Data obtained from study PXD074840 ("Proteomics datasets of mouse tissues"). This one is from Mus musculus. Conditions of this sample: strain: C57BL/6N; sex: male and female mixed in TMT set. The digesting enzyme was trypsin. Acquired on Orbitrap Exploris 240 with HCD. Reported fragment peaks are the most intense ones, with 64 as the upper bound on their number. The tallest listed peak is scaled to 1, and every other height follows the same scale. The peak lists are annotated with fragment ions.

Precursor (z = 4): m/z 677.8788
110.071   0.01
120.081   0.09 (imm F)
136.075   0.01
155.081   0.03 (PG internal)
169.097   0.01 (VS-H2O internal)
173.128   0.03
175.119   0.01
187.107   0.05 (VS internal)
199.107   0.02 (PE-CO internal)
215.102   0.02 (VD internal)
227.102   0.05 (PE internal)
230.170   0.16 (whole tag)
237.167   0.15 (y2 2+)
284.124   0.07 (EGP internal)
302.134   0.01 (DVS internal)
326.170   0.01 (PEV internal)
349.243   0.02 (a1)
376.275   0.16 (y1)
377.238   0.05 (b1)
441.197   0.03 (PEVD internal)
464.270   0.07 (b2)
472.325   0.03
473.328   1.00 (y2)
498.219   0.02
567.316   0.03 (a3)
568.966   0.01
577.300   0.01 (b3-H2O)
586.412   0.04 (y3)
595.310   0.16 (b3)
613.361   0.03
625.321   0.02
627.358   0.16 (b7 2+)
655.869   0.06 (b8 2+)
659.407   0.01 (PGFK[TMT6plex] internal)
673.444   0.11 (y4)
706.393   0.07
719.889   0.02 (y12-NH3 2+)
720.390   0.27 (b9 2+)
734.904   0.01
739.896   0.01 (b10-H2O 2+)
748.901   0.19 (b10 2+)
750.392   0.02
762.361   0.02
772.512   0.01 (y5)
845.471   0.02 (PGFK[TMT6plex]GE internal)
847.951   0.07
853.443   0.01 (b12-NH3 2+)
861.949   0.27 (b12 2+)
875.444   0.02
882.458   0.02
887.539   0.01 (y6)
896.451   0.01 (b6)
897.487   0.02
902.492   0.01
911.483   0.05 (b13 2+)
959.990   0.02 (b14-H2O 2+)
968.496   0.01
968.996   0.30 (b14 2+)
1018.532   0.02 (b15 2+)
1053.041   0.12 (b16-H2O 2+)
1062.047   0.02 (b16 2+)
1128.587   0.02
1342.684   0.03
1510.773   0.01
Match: [TMT6plex]-FSMPGFK[TMT6plex]GEGPEVDVSLPK[TMT6plex]
Match probability: 99%
PTMs: a TMT 6/10/11-plex tag on the N-terminus, a TMT 6/10/11-plex tag on K7 and a TMT 6/10/11-plex tag on K19
Calculated monoisotopic mass: 2707.4864 Da
Mass error: -0.1 ppm
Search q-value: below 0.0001
Order not fixed by the main ion series: P4-F6, P11-E12